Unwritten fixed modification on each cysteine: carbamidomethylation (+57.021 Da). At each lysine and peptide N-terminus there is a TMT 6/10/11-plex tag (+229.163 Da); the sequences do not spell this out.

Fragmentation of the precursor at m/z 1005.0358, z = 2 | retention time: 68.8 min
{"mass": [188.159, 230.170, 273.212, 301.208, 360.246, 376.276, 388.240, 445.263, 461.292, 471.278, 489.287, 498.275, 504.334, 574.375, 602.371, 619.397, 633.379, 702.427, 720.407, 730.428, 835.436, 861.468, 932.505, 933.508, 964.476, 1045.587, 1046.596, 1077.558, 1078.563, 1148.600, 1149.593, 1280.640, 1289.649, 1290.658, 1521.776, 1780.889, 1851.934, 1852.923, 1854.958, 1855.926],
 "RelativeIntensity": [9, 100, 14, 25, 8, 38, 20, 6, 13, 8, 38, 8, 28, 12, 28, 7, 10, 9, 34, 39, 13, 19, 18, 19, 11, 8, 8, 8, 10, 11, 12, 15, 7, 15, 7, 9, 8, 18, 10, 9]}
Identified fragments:
| m/z | ion |
|---|---|
| 376.276 | y1 |
| 504.334 | y2 |
| 633.379 | y3 |
| 720.407 | y4 |
| 835.436 | y5 |
| 964.476 | y6 |
| 1077.558 | y7 |
| 1148.600 | y8 |
| 301.208 | b1 |
| 388.240 | b2 |
| 489.287 | b3 |
| 602.371 | b4 |
| 730.428 | b5 |
| 861.468 | b6 |
| 932.505 | b7 |
| 1045.587 | b8 |
| 1289.649 | b10 |
| 471.278 | b3-H2O |
| 273.212 | a1 |
| 360.246 | a2 |
| 461.292 | a3 |
| 574.375 | a4 |
| 230.170 | intact tag |
| 933.508 | b7 13C |
| 1046.596 | b8 13C |
| 1078.563 | y7 13C |
Peptide call: ASTLQMALEDSEQK [firm, 99%]
Modifications: only the fixed ones
Calculated monoisotopic mass: 2008.0553 Da
Intensity explained: 79%
Protein: Nesprin-2 (Syne2, Q6ZWQ0)
Species: Mus musculus
Stretches of unproven order: none

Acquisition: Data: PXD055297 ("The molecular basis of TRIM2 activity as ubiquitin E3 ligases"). The study's record names Homo sapiens and Mus musculus. Recorded for this sample: method: TMT isobaric labelling, high pH reversed-phase fractionation, nanoLC-MS/MS DDA; fraction: fraction 10. For digestion, trypsin was used. Frag. method: HCD.